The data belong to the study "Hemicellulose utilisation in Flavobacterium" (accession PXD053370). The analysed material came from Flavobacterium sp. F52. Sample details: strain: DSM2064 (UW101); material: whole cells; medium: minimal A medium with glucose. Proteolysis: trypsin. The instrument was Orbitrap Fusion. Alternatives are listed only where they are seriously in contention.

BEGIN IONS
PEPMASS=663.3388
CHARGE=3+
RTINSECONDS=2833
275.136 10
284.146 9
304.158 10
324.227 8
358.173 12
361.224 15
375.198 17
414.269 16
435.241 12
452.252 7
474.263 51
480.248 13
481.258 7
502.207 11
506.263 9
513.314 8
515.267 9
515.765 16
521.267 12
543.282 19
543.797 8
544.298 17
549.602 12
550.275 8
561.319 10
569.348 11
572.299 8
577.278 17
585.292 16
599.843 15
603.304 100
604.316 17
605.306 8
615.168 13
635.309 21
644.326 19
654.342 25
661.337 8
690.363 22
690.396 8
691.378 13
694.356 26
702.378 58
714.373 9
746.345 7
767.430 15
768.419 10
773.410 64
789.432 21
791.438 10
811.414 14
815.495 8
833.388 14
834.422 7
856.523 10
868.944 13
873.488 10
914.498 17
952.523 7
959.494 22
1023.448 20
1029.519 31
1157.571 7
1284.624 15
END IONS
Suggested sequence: VPTELNLFDWAVEVAER (firm)
Modified residues: none; Error: -5.3 ppm; Explained intensity: 42%; Bond coverage: 10 of 16; Protein match: Imidazole glycerol phosphate synthase subunit HisF (hisF, A0ABY0LNI6); Location: 147-163; Measured neutral mass: 1986.995 Da; Order not shown by the fragments: V1-N6, E16-R17
Labelled peaks:
y2 304.158
y3 375.198
y4 474.263
y5 603.304
y6 702.378
y7 773.410
y8 959.494
y8²⁺ 480.248
b6 654.342
b7 767.430
b8 914.498
b9 1029.519
y3-NH3 358.173
y5-H2O 585.292